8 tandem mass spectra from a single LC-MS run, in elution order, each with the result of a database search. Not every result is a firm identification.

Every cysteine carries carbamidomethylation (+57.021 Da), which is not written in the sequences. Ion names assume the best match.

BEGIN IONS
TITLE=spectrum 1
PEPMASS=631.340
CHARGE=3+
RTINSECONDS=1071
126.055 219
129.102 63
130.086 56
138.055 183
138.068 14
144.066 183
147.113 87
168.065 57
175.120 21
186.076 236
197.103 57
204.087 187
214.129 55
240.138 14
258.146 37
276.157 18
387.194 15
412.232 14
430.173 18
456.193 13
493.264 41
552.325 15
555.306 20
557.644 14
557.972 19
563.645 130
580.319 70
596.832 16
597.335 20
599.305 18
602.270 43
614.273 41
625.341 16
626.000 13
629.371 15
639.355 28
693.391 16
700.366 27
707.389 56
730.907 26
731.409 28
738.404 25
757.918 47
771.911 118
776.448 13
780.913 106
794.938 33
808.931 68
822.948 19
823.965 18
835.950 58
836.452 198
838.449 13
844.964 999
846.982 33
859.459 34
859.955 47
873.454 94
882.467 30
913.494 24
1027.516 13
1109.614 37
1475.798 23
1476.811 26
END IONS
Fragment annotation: 147.113 [y1 +K]; 276.157 [y2 +E]; 700.366 [y6]; 913.494 [y8 +GR]; 1109.614 [y10 +PV]; 555.306 [y10++]; 639.355 [y12++ +PA]; 1475.798 [y14 +PT]; 738.404 [y14++]; 214.129 [b2 +GR]; 412.232 [b4 +PT]; 580.319 [b6 +PA]; 776.448 [b8 +PV]; 707.389 [b14++]; 771.911 [b15++ +E]; 129.102 [y1-H2O]; 130.086 [y1-NH3]; 258.146 [y2-H2O]; 387.194 [y3-NH3]; 838.449 [y7-H2O]; 197.103 [b2-NH3]; 552.325 [a6]; 138.055 [ox HexNAc fragment]; 144.066 [ox HexNAc fragment]; 168.065 [ox HexNAc-2H2O]; 186.076 [ox HexNAc-H2O]; 204.087 [ox HexNAc]; 563.645 [Y0+++]; 844.964 [Y0++]; 1476.811 [y14 M+1]
Rank 1: GRPT(O-HexNAc1)PAPVGRPQAQEK 0.90
Chemical formula: C80H134N26O27
Calculated monoisotopic mass: 1890.9912 Da
Neutral mass: 1890.998 Da

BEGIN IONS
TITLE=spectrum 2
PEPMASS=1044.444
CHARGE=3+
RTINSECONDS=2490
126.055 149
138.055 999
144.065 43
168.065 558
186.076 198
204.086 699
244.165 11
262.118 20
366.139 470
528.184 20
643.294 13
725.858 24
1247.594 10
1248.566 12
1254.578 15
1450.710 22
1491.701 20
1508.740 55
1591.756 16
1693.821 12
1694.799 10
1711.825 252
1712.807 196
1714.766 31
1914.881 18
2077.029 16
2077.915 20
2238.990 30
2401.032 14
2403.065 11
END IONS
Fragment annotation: no ion series assigned
Rank 1: none found
Neutral mass: 3130.310 Da

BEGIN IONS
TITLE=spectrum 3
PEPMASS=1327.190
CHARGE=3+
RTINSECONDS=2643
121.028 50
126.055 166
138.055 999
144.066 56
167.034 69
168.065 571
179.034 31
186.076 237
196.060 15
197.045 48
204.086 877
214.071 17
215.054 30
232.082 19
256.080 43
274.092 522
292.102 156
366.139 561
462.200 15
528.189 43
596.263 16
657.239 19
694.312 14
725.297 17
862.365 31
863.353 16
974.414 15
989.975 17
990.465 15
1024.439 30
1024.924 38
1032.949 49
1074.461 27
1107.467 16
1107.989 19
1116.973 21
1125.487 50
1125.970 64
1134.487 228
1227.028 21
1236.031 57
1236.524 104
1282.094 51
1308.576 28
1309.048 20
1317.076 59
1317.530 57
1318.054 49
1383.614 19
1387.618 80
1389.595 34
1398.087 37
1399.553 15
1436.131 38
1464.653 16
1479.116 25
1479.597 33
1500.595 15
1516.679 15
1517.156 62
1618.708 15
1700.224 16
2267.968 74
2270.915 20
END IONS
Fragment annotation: no ion series assigned
Rank 1: no peptide assigned
Neutral mass: 3978.548 Da

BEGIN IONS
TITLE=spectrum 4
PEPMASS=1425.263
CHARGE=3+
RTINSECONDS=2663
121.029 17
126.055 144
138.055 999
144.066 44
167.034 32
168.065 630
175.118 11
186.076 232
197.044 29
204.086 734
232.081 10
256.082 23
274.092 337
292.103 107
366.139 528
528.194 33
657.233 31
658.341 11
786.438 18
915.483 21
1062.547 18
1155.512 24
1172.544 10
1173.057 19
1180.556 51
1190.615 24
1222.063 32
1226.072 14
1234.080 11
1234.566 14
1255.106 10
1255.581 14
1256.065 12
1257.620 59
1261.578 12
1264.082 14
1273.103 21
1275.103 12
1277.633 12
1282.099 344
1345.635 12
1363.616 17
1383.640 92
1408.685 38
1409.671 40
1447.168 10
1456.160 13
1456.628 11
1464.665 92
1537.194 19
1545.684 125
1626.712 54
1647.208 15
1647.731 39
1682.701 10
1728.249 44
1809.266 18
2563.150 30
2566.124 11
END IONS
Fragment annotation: 175.118 [y1 +R]; 658.341 [b6]; 786.438 [b7 +K]; 915.483 [b8 +E]; 1062.547 [b9 +F]; 1190.615 [b10 +Q]; 1277.633 [b11 +S]; 1408.685 [b12 +M]; 138.055 [ox HexNAc fragment]; 144.066 [ox HexNAc fragment]; 168.065 [ox HexNAc-2H2O]; 186.076 [ox HexNAc-H2O]; 204.086 [ox HexNAc]; 274.092 [ox NeuAc-H2O]; 292.103 [ox NeuAc]; 366.139 [ox HexHexNAc]; 528.194 [ox Hex2HexNAc]; 657.233 [ox HexHexNAcNeuAc]; 1180.556 [Y0++]; 1282.099 [Y1++]; 1383.640 [Y2++]; 1464.665 [Y3++]; 1545.684 [Y4++]; 1626.712 [Y5++]; 2563.150 [Y1]
Rank 1: TKAVEEKEFQSMPN(HexNAc4Hex5NeuAc1)CTSAFR 0.90
Chemical formula: C173H277N33O87S2
Calculated monoisotopic mass: 4272.7707 Da
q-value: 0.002
Neutral mass: 4272.767 Da

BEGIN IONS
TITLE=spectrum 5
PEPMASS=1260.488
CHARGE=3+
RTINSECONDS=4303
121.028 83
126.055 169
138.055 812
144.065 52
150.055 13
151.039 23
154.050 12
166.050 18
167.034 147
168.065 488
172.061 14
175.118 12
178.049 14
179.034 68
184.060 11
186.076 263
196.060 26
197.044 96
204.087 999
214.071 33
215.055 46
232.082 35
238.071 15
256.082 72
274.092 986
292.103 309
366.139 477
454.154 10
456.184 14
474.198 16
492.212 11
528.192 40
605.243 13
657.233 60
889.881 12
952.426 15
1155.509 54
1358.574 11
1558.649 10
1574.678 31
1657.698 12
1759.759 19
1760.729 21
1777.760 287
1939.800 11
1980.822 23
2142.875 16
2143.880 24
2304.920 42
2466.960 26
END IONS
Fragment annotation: 175.118 [y1 +R]; 952.426 [y8]; 492.212 [b4]; 474.198 [b4-H2O]; 605.243 [b5-H2O]; 138.055 [ox HexNAc fragment]; 144.065 [ox HexNAc fragment]; 168.065 [ox HexNAc-2H2O]; 186.076 [ox HexNAc-H2O]; 204.087 [ox HexNAc]; 274.092 [ox NeuAc-H2O]; 292.103 [ox NeuAc]; 366.139 [ox HexHexNAc]; 528.192 [ox Hex2HexNAc]; 657.233 [ox HexHexNAcNeuAc]; 1574.678 [Y0]; 1777.760 [Y1]; 1980.822 [Y2]; 2142.875 [Y3]; 2304.920 [Y4]; 2466.960 [Y5]; 2143.880 [Y3 M+1]
Rank 1: EFQSMPN(HexNAc4Hex5NeuAc2)CTSAFR 0.90
Chemical formula: C150H235N25O83S2
Calculated monoisotopic mass: 3778.4378 Da
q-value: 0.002
Neutral mass: 3778.442 Da

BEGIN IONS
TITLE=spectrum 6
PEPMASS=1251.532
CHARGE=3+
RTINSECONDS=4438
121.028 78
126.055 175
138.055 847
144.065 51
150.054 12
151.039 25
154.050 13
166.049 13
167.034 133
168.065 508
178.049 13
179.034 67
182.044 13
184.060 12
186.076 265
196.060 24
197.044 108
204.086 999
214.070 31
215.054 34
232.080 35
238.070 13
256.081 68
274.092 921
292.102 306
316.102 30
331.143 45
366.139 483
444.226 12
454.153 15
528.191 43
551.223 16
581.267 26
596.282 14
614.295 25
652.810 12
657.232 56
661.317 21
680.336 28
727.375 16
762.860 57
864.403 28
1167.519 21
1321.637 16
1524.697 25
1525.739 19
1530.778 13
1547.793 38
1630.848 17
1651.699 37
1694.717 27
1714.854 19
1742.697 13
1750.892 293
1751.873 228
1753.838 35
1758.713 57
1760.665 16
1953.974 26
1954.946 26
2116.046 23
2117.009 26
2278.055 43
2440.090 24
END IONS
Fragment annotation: 581.267 [y4]; 680.336 [y5 +V]; 1321.637 [y11]; 661.317 [y11++]; 652.810 [y11-NH3++]; 138.055 [ox HexNAc fragment]; 144.065 [ox HexNAc fragment]; 168.065 [ox HexNAc-2H2O]; 186.076 [ox HexNAc-H2O]; 204.086 [ox HexNAc]; 274.092 [ox NeuAc-H2O]; 292.102 [ox NeuAc]; 366.139 [ox HexHexNAc]; 528.191 [ox Hex2HexNAc]; 657.232 [ox HexHexNAcNeuAc]; 1547.793 [Y0]; 1750.892 [Y1]; 1953.974 [Y2]; 2116.046 [Y3]; 2278.055 [Y4]; 2440.090 [Y5]
Rank 1: LLPDN(HexNAc4Hex5NeuAc2)TTIVYNER 0.90
Chemical formula: C152H246N24O84
Calculated monoisotopic mass: 3751.5716 Da
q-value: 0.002
Neutral mass: 3751.574 Da

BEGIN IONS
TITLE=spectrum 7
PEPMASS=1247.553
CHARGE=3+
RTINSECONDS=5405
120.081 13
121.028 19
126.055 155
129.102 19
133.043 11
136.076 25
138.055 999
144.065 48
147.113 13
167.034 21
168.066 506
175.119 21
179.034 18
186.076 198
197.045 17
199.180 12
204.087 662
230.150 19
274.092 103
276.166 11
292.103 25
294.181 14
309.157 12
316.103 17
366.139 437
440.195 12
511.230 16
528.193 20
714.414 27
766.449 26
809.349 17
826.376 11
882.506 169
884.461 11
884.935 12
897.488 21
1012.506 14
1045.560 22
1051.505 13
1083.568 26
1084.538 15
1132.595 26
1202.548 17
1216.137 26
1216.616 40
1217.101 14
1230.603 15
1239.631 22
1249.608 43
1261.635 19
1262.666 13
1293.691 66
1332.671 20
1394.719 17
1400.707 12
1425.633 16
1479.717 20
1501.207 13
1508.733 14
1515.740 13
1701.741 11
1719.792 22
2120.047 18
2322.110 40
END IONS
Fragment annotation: no ion series assigned
Rank 1: none found
Neutral mass: 3739.637 Da

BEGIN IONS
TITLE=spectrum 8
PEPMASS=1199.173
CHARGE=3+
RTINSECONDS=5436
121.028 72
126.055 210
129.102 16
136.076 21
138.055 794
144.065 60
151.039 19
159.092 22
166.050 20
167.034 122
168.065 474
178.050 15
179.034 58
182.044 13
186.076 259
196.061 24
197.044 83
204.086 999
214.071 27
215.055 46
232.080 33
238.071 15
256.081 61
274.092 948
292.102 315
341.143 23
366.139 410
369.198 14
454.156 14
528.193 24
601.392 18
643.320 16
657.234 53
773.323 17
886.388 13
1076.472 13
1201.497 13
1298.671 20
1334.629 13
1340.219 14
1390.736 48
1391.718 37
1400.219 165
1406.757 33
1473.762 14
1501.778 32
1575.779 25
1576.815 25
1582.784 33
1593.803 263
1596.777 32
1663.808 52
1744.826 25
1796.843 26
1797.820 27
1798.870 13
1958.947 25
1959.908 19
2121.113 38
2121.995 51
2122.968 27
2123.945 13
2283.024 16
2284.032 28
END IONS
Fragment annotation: no ion series assigned
Rank 1: unknown
Neutral mass: 3594.497 Da

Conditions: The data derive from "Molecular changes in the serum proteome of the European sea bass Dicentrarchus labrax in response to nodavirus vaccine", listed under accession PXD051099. The specimen is from Dicentrarchus labrax. Sample conditions: material: blood serum. Enzymatic digestion was performed using trypsin. Source instrument: Orbitrap Exploris 480.